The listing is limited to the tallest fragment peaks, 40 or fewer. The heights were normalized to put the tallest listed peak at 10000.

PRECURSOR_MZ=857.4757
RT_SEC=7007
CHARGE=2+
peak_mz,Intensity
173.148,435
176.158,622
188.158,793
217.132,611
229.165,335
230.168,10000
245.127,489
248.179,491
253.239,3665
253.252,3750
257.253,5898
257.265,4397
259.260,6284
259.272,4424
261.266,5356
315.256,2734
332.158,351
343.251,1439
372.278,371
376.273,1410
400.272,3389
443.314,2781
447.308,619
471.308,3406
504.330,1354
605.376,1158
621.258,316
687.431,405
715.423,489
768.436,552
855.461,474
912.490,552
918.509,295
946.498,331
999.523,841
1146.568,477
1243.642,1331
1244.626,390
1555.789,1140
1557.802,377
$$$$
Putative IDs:
  [TMT6plex]-IGAPFSGSYTGAK[TMT6plex] 0.99
Modifications: a TMT 6/10/11-plex tag on the N-terminus and a TMT 6/10/11-plex tag on K13; Molecular formula: C73[13C]8H126N16[15N]2O22; Monoisotopic mass: 1712.9503 Da; Precursor error: -7.9 ppm; Intensity explained: 45%; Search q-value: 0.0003; Protein match: Dehydrogenase/reductase SDR family member 7 (MGAL_10B091512, A0A8B6GR12); Protein's organism: Mytilus galloprovincialis; Precursor neutral mass: 1712.937 Da; Order not fixed by the main ion series: P4-F5, G7-S8
Annotated peaks:
  230.168 whole tag
  315.256 a1
  332.158 int. PFS
  343.251 b1
  372.278 a2
  376.273 y1
  400.272 b2
  443.314 a3
  447.308 y2
  471.308 b3
  504.330 y3
  605.376 y4
  687.431 a5
  715.423 b5
  768.436 y5
  912.490 y7
  999.523 y8
  1243.642 y10

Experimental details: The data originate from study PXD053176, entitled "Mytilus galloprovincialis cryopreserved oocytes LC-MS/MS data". The sample analysed here came from Mytilus galloprovincialis. Digestion was done with trypsin. Spectra from LTQ Orbitrap Elite.